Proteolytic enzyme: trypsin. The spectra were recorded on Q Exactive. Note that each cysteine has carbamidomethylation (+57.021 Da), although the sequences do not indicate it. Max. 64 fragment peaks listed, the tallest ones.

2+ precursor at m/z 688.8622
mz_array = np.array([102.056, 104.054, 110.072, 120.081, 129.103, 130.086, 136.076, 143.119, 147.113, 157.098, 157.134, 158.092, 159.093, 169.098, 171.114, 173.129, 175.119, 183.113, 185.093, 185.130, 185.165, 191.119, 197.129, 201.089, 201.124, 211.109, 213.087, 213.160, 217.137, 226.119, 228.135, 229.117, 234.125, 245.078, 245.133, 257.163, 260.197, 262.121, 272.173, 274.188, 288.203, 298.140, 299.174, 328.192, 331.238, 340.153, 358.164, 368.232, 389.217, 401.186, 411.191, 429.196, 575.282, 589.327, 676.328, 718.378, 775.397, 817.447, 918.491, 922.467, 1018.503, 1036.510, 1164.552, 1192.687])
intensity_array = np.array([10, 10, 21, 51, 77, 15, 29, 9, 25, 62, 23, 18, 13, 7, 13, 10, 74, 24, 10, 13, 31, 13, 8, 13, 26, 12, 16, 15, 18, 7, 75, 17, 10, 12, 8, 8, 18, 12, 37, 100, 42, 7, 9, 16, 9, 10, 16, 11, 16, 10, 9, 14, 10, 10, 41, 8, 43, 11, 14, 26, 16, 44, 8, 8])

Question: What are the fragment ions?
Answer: 175.119 y(1) +R, 274.188 y(2) +V, 389.217 y(3) +D, 575.282 y(5) +AD, 676.328 y(6) +T, 775.397 y(7) +V, 922.467 y(8) +F, 1036.510 y(9) +N, 157.098 b(2) +GV, 228.135 b(3) +A, 158.092 y(1)-NH3, 257.163 y(2)-NH3, 1018.503 y(9)-H2O, 129.103 a(2), 143.119 internal-VA-CO, 157.134 internal-AI-CO, 171.114 internal-VA, 173.129 internal-VT-CO, 183.113 internal-VT-H2O, 185.130 internal-AI, 201.124 internal-VT, 234.125 internal-NF-CO, 262.121 internal-NF, 299.174 internal-AIN, 120.081 immonium F

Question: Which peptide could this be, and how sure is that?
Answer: GVAINFVTADDVR, probability 99%

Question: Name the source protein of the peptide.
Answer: ATP-dependent RNA helicase eIF4A (tif-1, Q7RV88), residues 361 to 373.

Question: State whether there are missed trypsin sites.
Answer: The peptide contains none.